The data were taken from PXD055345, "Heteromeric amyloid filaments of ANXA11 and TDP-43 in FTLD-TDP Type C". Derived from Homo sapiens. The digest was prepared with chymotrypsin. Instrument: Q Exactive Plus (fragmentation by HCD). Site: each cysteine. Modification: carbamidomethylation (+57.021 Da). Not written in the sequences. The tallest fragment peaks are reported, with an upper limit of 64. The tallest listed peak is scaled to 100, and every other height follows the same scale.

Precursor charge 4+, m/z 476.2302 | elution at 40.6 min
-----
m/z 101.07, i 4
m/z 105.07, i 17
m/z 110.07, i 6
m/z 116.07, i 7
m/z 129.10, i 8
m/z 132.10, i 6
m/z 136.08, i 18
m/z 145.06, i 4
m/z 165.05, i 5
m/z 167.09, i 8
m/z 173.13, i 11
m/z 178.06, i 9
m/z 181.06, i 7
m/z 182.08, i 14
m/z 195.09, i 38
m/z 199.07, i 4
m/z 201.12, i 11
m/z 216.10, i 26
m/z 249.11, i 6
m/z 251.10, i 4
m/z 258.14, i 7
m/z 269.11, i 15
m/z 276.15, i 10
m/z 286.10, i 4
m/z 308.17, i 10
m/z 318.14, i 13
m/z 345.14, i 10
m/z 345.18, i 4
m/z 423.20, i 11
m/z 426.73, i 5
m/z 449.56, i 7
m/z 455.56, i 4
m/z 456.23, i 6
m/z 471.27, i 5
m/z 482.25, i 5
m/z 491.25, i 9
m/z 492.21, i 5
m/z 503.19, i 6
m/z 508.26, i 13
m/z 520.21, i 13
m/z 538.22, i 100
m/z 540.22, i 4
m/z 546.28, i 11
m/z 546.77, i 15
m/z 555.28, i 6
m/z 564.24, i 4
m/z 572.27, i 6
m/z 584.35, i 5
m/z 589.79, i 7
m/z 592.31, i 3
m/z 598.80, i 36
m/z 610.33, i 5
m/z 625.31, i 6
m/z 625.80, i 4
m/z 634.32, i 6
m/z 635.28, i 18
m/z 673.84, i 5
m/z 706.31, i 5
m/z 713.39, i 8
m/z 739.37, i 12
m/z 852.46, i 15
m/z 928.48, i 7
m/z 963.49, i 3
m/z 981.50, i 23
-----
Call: GHLDDPASQEIERGKSY (very high)
Theoretical neutral mass: 1900.8915 Da | Precursor mass error: +0.1 ppm | Backbone bonds with an ion: 13 of 16 | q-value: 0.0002
Ion assignments:
-----
m/z 101.07, i 4, ion immonium Q
m/z 105.07, i 17, ion ?
m/z 110.07, i 6, ion immonium H
m/z 116.07, i 7, ion ?
m/z 129.10, i 8, ion ?
m/z 132.10, i 6, ion ?
m/z 136.08, i 18, ion immonium Y
m/z 145.06, i 4, ion ?
m/z 165.05, i 5, ion ?
m/z 167.09, i 8, ion a2
m/z 173.13, i 11, ion ?
m/z 178.06, i 9, ion ?
m/z 181.06, i 7, ion ?
m/z 182.08, i 14, ion y1
m/z 195.09, i 38, ion b2
m/z 199.07, i 4, ion ?
m/z 201.12, i 11, ion ?
m/z 216.10, i 26, ion int SQ
m/z 249.11, i 6, ion ?
m/z 251.10, i 4, ion y2-H2O
m/z 258.14, i 7, ion ?
m/z 269.11, i 15, ion y2
m/z 276.15, i 10, ion ?
m/z 286.10, i 4, ion ?
m/z 308.17, i 10, ion b3
m/z 318.14, i 13, ion b6 2+
m/z 345.14, i 10, ion int SQE
m/z 345.18, i 4, ion ?
m/z 423.20, i 11, ion b4
m/z 426.73, i 5, ion y7 2+
m/z 449.56, i 7, ion ?
m/z 455.56, i 4, ion y12 3+
m/z 456.23, i 6, ion ?
m/z 471.27, i 5, ion int ERGK
m/z 482.25, i 5, ion y8-H2O 2+
m/z 491.25, i 9, ion y8 2+
m/z 492.21, i 5, ion ?
m/z 503.19, i 6, ion ?
m/z 508.26, i 13, ion ?
m/z 520.21, i 13, ion b5-H2O
m/z 538.22, i 100, ion b5
m/z 540.22, i 4, ion ?
m/z 546.28, i 11, ion y9-H2O 2+
m/z 546.77, i 15, ion y9-NH3 2+
m/z 555.28, i 6, ion y9 2+
m/z 564.24, i 4, ion ?
m/z 572.27, i 6, ion ?
m/z 584.35, i 5, ion ?
m/z 589.79, i 7, ion y10-H2O 2+
m/z 592.31, i 3, ion ?
m/z 598.80, i 36, ion y10 2+
m/z 610.33, i 5, ion y5
m/z 625.31, i 6, ion y11-H2O 2+
m/z 625.80, i 4, ion y11-NH3 2+
m/z 634.32, i 6, ion y11 2+
m/z 635.28, i 18, ion b6
m/z 673.84, i 5, ion y12-H2O 2+
m/z 706.31, i 5, ion b7
m/z 713.39, i 8, ion ?
m/z 739.37, i 12, ion y6
m/z 852.46, i 15, ion y7
m/z 928.48, i 7, ion ?
m/z 963.49, i 3, ion y8-H2O
m/z 981.50, i 23, ion y8
-----